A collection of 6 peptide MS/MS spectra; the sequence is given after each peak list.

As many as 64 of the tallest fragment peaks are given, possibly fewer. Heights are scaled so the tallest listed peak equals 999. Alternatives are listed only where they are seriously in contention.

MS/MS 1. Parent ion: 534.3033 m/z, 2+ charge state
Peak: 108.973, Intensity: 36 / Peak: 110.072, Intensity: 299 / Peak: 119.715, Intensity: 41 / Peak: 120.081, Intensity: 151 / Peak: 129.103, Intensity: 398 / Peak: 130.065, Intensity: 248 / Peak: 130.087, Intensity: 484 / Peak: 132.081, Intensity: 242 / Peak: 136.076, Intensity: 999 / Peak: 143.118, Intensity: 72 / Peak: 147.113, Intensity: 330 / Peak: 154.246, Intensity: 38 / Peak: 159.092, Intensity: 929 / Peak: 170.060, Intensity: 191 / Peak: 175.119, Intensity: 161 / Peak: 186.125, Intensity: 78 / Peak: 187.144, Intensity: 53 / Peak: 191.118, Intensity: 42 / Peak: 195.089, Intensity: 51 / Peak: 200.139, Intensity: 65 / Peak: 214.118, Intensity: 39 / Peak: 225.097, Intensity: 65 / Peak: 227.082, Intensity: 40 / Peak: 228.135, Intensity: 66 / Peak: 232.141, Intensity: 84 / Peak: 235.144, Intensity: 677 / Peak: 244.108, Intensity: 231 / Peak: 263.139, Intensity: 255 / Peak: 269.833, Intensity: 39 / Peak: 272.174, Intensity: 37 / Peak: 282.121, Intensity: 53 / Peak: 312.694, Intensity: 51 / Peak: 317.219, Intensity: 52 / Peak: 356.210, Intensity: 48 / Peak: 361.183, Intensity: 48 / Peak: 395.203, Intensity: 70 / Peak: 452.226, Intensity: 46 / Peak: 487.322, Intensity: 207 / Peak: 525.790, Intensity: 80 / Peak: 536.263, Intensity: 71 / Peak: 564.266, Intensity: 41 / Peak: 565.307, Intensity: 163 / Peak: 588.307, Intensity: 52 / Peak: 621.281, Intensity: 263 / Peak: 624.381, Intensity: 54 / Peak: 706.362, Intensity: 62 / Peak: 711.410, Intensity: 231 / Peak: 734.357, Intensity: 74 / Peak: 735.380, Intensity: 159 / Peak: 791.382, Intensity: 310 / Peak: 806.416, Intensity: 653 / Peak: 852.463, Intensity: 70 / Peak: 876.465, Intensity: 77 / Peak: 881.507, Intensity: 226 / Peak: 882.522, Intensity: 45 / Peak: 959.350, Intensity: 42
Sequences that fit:
1. WGLSHGIGLK 0.99
Chemical formula: C50H78N14O12
Share of listed intensity explained: 39%
Taxon: Neurospora crassa
Precursor neutral mass: 1066.592 Da
Marked peaks: Imm-H = 110.072; y1-H2O = 129.103; y1-NH3 = 130.087; y1 = 147.113; Imm-W = 159.092; internal GIG = 228.135; b2 = 244.108; internal SHG = 282.121; y6++ = 312.694; y3 = 317.219; y7++ = 356.210; internal GLSH = 395.203; y5 = 487.322; precursor-NH3++ = 525.790; y6 = 624.381; y7 = 711.410; y9 = 881.507

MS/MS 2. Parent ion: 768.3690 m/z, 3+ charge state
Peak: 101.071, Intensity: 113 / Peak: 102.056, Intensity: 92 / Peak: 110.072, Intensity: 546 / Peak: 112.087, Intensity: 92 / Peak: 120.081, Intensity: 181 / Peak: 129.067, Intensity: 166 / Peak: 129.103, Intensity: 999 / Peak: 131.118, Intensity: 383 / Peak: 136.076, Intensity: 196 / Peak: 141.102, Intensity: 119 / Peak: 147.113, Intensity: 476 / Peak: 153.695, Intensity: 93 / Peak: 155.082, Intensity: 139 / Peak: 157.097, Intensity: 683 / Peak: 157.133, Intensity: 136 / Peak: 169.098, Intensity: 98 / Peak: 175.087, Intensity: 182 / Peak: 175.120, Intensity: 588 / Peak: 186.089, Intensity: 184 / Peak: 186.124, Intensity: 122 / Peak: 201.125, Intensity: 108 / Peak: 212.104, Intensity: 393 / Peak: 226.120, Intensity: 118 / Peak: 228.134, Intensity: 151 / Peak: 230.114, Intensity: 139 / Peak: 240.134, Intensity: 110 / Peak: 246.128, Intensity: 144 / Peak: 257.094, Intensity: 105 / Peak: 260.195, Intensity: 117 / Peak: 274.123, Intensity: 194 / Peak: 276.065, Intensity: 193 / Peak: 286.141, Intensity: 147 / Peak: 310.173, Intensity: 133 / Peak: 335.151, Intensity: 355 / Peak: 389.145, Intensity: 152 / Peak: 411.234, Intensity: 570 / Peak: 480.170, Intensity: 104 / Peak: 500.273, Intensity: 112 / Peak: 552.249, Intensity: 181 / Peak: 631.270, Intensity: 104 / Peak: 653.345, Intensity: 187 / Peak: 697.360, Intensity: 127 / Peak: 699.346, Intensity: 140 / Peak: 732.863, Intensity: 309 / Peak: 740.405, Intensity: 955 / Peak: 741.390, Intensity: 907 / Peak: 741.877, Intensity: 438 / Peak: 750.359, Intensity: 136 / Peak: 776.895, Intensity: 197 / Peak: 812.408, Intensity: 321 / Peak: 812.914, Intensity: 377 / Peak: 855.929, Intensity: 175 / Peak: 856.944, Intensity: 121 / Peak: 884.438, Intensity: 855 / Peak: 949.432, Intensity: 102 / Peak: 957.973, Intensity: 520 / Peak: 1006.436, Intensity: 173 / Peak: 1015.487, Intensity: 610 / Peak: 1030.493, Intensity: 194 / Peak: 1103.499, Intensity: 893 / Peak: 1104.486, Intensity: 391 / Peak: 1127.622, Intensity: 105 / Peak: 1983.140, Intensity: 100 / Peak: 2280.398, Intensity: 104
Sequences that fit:
1. LC(cam)DFGSAAPPRPAPTTVTEC(cam)R 0.90
Chemical formula: C97H155N29O32S2
Share of listed intensity explained: 39%
Taxon: Neurospora crassa
Precursor neutral mass: 2302.085 Da
Marked peaks: Imm-E = 102.056; Imm-R-NH3 = 112.087; Imm-F = 120.081; y1 = 175.120; internal SAA-H2O = 212.104; internal SAA = 230.114; internal AAP = 240.134; a2 = 246.128; b2 = 274.123; y2 = 335.151; b3 = 389.145; internal PTTVT = 500.273; y13-NH3++ = 732.863; y13++ = 741.390; y14++ = 776.895; y15++ = 812.408; y15++ iso1 = 812.914; y16++ = 855.929; y17++ = 884.438; y18++ = 957.973; y19++ = 1015.487

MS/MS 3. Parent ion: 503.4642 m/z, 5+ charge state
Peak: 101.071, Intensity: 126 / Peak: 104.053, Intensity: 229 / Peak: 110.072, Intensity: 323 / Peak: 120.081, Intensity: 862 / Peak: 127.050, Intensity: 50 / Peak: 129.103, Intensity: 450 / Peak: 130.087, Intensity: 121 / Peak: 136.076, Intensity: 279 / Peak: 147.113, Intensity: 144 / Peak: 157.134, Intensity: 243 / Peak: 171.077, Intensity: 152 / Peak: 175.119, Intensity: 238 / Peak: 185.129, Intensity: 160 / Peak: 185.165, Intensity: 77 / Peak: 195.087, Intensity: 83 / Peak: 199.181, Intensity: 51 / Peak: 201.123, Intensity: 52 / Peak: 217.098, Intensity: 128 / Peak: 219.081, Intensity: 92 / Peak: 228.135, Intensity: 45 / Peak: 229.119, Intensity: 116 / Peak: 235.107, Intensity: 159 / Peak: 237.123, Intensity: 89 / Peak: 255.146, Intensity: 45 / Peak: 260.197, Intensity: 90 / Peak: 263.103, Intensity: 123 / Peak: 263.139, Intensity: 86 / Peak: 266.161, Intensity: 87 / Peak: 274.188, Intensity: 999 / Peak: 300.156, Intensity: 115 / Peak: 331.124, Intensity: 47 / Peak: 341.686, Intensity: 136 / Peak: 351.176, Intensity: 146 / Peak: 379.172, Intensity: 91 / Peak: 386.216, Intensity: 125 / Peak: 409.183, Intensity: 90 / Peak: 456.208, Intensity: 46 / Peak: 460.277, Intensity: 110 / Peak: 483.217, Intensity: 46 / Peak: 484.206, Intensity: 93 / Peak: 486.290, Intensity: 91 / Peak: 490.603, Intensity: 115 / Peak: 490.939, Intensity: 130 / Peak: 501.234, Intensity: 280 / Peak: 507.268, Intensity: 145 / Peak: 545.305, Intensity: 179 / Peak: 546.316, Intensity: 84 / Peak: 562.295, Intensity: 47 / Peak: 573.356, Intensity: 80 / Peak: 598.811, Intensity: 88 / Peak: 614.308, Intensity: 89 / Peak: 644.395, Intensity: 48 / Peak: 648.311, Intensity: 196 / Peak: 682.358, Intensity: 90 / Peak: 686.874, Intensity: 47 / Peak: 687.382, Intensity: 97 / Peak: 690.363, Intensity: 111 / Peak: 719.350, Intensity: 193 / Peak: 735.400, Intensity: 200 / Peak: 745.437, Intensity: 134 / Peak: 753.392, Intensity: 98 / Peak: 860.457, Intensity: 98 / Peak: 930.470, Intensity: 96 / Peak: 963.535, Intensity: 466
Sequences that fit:
1. LGSENLALDMPSGHKPLAHGVDVR 0.90
Chemical formula: C108H177N33O34S
Share of listed intensity explained: 44%
Taxon: Neurospora crassa
Precursor neutral mass: 2512.285 Da
Marked peaks: Imm-M = 104.053; Imm-H = 110.072; y1 = 175.119; y2 = 274.188; internal ALD = 300.156; internal SEN = 331.124; y6++ = 341.686; internal PSGH = 379.172; internal HGVD = 409.183; b5-H2O = 483.217; b5-NH3 = 484.206; y14+++ = 490.603; y14+++ iso1 = 490.939; b5 = 501.234; internal PSGHK = 507.268; y5 = 545.305; y10++ = 546.316; b6 = 614.308; y6 = 682.358; y13++ = 686.874; y14++ = 735.400; y7 = 753.392; y9 = 963.535

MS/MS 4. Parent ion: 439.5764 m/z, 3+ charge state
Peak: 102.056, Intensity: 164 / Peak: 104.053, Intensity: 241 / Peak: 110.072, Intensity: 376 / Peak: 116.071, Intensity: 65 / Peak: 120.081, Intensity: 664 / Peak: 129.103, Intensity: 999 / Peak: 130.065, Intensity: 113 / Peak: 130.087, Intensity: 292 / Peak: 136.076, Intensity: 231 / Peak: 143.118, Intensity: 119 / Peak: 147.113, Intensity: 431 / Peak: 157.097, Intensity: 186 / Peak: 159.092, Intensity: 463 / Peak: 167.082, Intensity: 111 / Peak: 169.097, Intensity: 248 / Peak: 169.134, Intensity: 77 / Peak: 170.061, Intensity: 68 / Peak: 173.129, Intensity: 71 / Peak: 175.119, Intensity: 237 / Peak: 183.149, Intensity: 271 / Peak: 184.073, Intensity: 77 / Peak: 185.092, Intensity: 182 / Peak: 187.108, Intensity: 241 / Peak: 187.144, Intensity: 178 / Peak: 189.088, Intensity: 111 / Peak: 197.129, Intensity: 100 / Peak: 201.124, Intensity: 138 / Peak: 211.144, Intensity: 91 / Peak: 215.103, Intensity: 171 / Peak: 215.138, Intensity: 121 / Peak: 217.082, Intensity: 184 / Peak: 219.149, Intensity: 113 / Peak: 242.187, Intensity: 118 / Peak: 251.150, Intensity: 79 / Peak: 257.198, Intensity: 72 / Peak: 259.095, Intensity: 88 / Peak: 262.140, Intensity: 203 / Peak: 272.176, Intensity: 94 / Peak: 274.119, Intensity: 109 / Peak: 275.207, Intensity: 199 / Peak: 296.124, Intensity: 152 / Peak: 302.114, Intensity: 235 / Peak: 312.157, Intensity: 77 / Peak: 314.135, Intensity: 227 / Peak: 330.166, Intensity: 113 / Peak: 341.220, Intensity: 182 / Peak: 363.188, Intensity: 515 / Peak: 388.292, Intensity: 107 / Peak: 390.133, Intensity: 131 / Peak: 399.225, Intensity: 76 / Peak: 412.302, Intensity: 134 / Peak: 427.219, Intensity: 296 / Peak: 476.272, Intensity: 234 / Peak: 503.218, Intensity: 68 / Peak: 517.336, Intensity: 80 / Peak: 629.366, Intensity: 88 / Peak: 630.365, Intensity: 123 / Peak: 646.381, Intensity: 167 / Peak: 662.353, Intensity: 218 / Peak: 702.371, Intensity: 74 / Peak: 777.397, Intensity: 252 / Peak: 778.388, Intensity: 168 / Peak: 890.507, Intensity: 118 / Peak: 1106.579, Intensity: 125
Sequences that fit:
1. IPSELMEEIKK 0.99
Chemical formula: C58H101N13O19S
Share of listed intensity explained: 37%
Taxon: Neurospora crassa
Precursor neutral mass: 1315.707 Da
Marked peaks: Imm-E = 102.056; Imm-M = 104.053; y1-H2O = 129.103; y1-NH3 = 130.087; y1 = 147.113; a2 = 183.149; b2 = 211.144; y2-H2O = 257.198; y2 = 275.207; internal PSE-H2O = 296.124; internal SEL-H2O = 312.157; internal PSE = 314.135; internal SEL = 330.166; y3 = 388.292; internal MEE = 390.133; a4 = 399.225; b4 = 427.219; internal ELME = 503.218; y4 = 517.336; y5 = 646.381; y7 = 890.507; y9 = 1106.579

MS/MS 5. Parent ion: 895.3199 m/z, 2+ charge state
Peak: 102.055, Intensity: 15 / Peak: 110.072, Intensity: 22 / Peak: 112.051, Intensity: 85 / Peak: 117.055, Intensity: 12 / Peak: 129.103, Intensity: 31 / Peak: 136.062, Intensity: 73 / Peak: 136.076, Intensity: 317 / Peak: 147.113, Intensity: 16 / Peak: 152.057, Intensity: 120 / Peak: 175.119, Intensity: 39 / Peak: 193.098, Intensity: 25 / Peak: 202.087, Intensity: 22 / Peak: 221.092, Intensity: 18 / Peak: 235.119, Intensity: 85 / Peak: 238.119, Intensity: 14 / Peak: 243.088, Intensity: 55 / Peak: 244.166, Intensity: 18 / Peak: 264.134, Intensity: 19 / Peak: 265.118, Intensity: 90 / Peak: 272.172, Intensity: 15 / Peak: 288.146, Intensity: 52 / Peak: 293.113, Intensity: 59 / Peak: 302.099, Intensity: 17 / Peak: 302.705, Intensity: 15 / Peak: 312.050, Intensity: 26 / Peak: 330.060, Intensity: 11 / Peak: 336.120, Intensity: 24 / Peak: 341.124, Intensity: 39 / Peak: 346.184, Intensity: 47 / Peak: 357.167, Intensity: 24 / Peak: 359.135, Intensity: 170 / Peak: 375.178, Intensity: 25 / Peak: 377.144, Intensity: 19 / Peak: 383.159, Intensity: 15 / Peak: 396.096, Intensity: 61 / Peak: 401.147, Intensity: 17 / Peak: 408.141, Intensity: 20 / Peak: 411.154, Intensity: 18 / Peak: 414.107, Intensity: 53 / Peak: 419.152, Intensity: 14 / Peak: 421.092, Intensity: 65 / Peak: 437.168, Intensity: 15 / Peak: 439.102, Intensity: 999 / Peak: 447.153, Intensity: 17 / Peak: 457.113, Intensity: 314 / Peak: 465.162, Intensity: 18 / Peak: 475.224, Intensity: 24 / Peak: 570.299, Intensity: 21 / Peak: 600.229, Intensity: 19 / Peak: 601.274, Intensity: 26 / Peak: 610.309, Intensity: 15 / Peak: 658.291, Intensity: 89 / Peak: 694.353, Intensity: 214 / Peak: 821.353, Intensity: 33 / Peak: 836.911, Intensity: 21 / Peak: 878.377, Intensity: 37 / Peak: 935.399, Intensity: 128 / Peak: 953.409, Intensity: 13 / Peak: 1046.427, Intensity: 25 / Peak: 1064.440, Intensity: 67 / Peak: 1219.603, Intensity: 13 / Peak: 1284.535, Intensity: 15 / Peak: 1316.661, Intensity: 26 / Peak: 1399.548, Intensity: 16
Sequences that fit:
1. YEDGYEGGYGGS(ph)EGGGR 0.99
Chemical formula: C71H97N20O33P
Share of listed intensity explained: 27%
Taxon: Neurospora crassa
Precursor neutral mass: 1788.625 Da
Marked peaks: Imm-E = 102.055; Imm-Y = 136.076; y1 = 175.119; a2 = 265.118; b2 = 293.113; internal EDG = 302.099; internal DGY = 336.120; y4 = 346.184; b3 = 408.141; a4 = 437.168; b4-H2O = 447.153; b4 = 465.162; y5 = 475.224; y7-H3PO4 = 601.274; y8-H3PO4 = 658.291; y9-H3PO4 = 821.353; y10-H3PO4 = 878.377; y11-H3PO4 = 935.399; y12-H3PO4 = 1064.440; y14-H3PO4 = 1284.535; y15-H3PO4 = 1399.548

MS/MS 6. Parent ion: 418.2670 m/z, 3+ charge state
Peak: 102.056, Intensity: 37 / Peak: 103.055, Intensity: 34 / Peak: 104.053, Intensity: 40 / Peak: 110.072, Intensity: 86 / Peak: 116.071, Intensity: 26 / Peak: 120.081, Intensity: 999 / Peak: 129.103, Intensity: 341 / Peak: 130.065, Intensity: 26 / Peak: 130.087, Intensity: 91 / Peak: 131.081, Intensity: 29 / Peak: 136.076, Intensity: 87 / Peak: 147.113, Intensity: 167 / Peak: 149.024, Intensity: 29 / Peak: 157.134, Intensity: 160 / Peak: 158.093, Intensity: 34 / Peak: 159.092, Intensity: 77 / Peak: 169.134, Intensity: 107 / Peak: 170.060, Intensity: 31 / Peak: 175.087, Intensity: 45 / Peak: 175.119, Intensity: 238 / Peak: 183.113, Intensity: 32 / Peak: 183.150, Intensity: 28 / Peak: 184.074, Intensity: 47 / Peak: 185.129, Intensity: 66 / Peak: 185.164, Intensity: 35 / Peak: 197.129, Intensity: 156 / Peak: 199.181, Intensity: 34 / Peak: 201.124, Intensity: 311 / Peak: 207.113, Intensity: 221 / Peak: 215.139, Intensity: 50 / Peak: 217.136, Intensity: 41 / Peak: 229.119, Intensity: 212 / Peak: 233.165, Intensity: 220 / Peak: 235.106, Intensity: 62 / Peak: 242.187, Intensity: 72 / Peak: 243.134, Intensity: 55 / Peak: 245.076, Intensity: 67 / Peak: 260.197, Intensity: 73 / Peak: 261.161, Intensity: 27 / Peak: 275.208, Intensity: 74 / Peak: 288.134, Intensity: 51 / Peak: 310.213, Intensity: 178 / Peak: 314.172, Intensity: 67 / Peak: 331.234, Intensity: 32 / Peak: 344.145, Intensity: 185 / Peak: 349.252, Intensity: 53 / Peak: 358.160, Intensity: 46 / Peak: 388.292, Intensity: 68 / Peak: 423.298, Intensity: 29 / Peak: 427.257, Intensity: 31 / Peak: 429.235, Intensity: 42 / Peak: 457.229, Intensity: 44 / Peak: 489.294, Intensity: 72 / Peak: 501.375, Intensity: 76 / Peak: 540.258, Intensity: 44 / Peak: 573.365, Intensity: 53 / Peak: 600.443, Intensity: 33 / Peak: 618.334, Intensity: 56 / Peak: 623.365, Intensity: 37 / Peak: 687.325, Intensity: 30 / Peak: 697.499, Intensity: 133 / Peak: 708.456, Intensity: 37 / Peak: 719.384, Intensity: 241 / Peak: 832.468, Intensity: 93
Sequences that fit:
1. VEDLVPVILKK 0.99
Chemical formula: C59H105N13O16
Share of listed intensity explained: 34%
Taxon: Neurospora crassa
Precursor neutral mass: 1251.779 Da
Marked peaks: Imm-E = 102.056; y1-H2O = 129.103; y1-NH3 = 130.087; y1 = 147.113; a2 = 201.124; b2 = 229.119; y2 = 275.208; internal LVP = 310.213; b3 = 344.145; y6++ = 349.252; internal EDL = 358.160; y3 = 388.292; internal PVIL = 423.298; a4 = 429.235; b4 = 457.229; y4 = 501.375; y5 = 600.443; y6 = 697.499

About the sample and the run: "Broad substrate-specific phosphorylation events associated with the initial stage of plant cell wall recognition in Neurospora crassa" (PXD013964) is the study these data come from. The sample comes from Neurospora crassa. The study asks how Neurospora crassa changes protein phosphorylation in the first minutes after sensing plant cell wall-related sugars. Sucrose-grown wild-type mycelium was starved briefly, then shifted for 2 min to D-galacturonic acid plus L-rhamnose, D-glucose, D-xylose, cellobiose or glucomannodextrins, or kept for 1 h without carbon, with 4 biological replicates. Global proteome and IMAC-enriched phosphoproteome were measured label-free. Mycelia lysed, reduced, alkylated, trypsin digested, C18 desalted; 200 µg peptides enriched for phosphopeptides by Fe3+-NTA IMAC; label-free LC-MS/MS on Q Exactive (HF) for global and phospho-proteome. The sample was digested using trypsin.